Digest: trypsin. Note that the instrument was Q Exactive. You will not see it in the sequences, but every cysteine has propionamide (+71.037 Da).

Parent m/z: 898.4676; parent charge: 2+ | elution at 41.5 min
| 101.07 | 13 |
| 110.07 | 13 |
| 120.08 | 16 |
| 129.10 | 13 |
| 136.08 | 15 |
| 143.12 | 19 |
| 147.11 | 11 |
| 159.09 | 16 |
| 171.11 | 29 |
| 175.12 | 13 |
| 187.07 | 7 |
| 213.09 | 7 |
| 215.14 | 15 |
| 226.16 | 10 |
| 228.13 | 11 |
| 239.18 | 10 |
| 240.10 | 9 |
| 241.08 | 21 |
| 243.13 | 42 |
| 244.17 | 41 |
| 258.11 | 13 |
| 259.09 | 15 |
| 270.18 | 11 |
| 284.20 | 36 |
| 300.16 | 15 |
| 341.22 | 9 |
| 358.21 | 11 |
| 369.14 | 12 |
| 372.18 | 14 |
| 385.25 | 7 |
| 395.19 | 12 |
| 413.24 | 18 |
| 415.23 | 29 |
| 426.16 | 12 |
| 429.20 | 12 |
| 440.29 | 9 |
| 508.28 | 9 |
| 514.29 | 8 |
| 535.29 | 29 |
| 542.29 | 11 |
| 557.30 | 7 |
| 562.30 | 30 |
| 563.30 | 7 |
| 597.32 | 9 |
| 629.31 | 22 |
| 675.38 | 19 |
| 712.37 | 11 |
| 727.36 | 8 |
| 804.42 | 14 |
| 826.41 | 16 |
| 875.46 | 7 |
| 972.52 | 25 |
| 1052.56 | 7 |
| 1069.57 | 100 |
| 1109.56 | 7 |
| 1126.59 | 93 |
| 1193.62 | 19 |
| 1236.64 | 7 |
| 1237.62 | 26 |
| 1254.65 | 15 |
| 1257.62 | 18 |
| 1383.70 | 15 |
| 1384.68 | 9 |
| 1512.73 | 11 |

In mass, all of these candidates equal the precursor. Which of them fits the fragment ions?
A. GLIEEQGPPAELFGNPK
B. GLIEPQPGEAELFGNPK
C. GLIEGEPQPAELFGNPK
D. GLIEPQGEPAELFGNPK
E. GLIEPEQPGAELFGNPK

The peptide is GLIEEQGPPAELFGNPK (A).

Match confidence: 99%
Fragment matches:
  1069.57 y10
  1126.59 y11
  243.13 internal-IE
  244.17 y2
  284.20 b3
  562.30 y5
  415.23 y4
  535.29 y10++
  171.11 b2
  1237.62 y12-NH3
  972.52 y9
  241.08 internal-EE-H2O
  675.38 y6
  143.12 a2
  413.24 b4
  120.08 imm F
  1254.65 y12
  259.09 internal-EE
  215.14 internal-IE-CO
  1383.70 y13
  804.42 y7
  372.18 internal-IEE
  129.10 y1-H2O
  258.11 internal-EQ
  101.07 imm Q
  147.11 y1
  358.21 y3
  542.29 b5
  1512.73 y14
  226.16 y2-H2O
  508.28 internal-PPAEL
  240.10 internal-EQ-H2O
  727.36 b7
  514.29 a5
  875.46 y8
  385.25 a4
  1236.64 y12-H2O
  1109.56 y11-NH3